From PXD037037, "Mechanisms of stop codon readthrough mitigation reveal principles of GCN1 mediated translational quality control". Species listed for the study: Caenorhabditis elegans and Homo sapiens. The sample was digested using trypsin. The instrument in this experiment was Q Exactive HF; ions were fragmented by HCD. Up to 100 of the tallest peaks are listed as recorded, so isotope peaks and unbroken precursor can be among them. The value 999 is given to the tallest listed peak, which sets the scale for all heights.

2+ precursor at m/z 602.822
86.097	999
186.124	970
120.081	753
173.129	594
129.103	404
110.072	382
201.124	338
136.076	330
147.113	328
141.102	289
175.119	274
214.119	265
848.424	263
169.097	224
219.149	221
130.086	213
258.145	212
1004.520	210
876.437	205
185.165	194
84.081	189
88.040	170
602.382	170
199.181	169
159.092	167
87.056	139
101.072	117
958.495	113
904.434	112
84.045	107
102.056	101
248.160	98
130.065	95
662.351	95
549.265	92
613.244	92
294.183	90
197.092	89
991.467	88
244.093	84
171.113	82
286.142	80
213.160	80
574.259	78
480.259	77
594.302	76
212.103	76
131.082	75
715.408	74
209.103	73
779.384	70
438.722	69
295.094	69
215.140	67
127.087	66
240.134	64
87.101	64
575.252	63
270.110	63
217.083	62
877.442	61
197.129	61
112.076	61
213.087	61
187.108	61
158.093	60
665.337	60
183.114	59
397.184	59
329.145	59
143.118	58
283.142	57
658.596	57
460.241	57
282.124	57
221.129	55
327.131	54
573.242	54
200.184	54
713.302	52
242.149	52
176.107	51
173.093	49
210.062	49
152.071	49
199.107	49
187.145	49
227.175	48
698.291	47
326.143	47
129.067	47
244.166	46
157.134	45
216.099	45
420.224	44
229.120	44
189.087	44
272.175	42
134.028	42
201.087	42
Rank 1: TVGVWIETGSR
ID confidence: confident
Monoisotopic mass: 1203.6248 Da
Cleavages seen: 7 of 10
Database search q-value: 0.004
Taxon: Caenorhabditis elegans
Cleavage: one end was not made by the enzyme
Ion assignments:
immonium E-H2O	84.045
immonium L/I	86.097
immonium L/I+i	87.101
immonium E	102.056
y1-NH3	158.093
immonium W	159.092
a2	173.129
y1	175.119
b2-H2O	183.114
b2	201.124
b3-H2O	240.134
b3	258.145
y4	420.224
y5	549.265
p-NH3²⁺	594.302
y6	662.351
y7	848.424
y9	1004.520